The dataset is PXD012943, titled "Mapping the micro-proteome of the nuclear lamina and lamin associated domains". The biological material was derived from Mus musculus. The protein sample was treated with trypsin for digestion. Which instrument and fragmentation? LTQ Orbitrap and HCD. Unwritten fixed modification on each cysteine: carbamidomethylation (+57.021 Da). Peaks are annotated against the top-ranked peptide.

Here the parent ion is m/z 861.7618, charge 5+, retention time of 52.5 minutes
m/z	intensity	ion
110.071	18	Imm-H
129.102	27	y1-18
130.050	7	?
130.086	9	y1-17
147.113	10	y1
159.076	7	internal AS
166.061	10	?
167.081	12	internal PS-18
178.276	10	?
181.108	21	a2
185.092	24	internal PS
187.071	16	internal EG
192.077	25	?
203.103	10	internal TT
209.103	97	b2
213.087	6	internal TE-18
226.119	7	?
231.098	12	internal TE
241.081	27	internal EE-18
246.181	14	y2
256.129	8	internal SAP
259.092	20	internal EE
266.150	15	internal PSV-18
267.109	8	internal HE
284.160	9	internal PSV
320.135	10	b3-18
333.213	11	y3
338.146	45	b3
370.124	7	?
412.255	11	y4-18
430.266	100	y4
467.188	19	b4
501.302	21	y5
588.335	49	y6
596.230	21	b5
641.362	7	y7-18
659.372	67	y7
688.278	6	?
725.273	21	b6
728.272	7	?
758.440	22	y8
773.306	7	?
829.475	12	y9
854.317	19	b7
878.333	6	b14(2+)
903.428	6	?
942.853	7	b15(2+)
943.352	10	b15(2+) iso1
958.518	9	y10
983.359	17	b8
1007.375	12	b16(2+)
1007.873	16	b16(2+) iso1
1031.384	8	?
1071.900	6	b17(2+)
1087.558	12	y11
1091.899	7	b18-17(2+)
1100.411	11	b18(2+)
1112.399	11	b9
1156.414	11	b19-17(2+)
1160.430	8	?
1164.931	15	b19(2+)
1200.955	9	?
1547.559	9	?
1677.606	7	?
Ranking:
1. AHEEEEEEEEENRDEEEGEATTEEDDKEEAVASAPSVK [99%]
Calculated mass: 4303.7644 Da | Error: +1.9 ppm | Bond coverage: 25 of 37 | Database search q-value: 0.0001 | From protein: Protein scribble homolog (Scrib, Q80U72) | Residues: 654-691 | Organism: Mus musculus | Stretches of unproven order: A1-H2, E10-D14, A20-K27